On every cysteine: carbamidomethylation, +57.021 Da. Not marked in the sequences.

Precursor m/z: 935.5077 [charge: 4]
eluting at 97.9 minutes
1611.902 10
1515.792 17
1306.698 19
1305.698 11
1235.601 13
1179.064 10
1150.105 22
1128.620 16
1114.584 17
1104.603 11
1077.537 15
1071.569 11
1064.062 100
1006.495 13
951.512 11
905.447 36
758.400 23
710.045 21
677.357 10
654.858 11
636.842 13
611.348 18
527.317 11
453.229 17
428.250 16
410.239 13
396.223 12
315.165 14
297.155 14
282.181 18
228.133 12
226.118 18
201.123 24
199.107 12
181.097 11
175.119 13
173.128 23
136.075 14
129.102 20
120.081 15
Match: LSVGAVSSKPTTPTIATPQTVSVPNKVATPMSVTSQR at M+1 90%
Chemical formula: C161H277N45O54S
Intensity explained: 75%
Protein match: Transcription initiation factor TFIID subunit 9B (TAF9B, Q9HBM6)
Observed mass: 3738.002 Da (M+1 peak)
Stretches of unproven order: L1-S2, V3-A5, S7-T12, P13-I15, P18-Q19, T20-V23, P24-V27, P30-M31, S32-Q36
Fragment annotation:
| m/z | ion |
|---|---|
| 173.13 | a2 |
| 175.12 | y1 |
| 181.10 | int(PT-H2O) |
| 199.11 | int(PT) |
| 201.12 | b2 |
| 226.12 | int(PQ) |
| 228.13 | int(VGA) |
| 282.18 | b3-H2O |
| 315.17 | int(SVGA) |
| 410.24 | b5-H2O |
| 428.25 | b5 |
| 453.23 | y8(2+) |
| 527.32 | b6 |
| 611.35 | int(PNKVAT) |
| 654.86 | b14-H2O(2+) |
| 677.36 | y6 |
| 758.40 | y14(2+) |
| 905.45 | y8 |
| 951.51 | y18(2+) |
| 1006.50 | y9 |
| 1064.06 | y20(2+) |
| 1077.54 | y10 |
| 1114.58 | y21(2+) |
| 1128.62 | b12 |
| 1150.11 | y22(2+) |
| 1305.70 | y25(2+) |
| 1515.79 | y14 |
| 1611.90 | b17 |

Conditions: The sample originates from Homo sapiens. Protein cleavage by trypsin. The experiment used HCD for fragmentation.